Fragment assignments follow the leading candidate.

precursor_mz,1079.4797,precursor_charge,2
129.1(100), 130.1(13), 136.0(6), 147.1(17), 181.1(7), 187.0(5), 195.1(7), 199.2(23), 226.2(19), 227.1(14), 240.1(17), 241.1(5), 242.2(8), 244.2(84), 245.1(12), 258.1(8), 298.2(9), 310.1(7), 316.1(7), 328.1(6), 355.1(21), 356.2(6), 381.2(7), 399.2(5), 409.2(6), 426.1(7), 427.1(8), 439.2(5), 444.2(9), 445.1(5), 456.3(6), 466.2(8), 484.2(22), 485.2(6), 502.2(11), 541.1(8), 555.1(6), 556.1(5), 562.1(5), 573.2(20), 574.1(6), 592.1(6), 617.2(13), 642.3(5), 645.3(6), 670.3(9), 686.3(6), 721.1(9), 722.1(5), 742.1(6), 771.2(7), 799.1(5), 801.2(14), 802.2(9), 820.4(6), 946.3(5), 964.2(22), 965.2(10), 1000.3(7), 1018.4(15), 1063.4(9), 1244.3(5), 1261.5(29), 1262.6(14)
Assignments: 147.1 -> y1+, 244.2 -> y2+, 502.2 -> y4+, 617.2 -> y5+, 355.1 -> b3+, 484.2 -> b4+, 541.1 -> b5+, 670.3 -> b6+, 129.1 -> y1-H2O+, 226.2 -> y2-H2O+, 801.2 -> y7-H3PO4+, 964.2 -> y8-H3PO4+, 1063.4 -> y9-H3PO4+, 1244.3 -> y10-H2O+, 1261.5 -> y11-H3PO4+, 466.2 -> b4-H2O+, 199.2 -> a2+, 456.3 -> a4+, 642.3 -> a6+, 136.0 -> imm. Y, 802.2 -> y7-H3PO4+ 13C, 965.2 -> y8-H3PO4+ 13C
Matches: {"LLKEGEEPTVYS[Phospho]DDEEPK": "90%", "LLKEGEEPT[Phospho]VYSDDEEPK": "5%"}
Positional isomers that this scan does not fully resolve.
Formula: C90H141N20O39P | Explained intensity: 58% | Backbone bonds with an ion: 8 of 17 | Order not fixed by the main ion series: L1-K3, E7-D13

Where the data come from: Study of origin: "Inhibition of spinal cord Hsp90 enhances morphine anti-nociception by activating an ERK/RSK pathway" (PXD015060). The sample comes from Mus musculus. The sample: material: spinal cord lysate; extract: SDS-PAGE gel slice, in-gel trypsin digest. Instrument used: Orbitrap Fusion Lumos. Fragment m/z values are accurate only to about 0.5.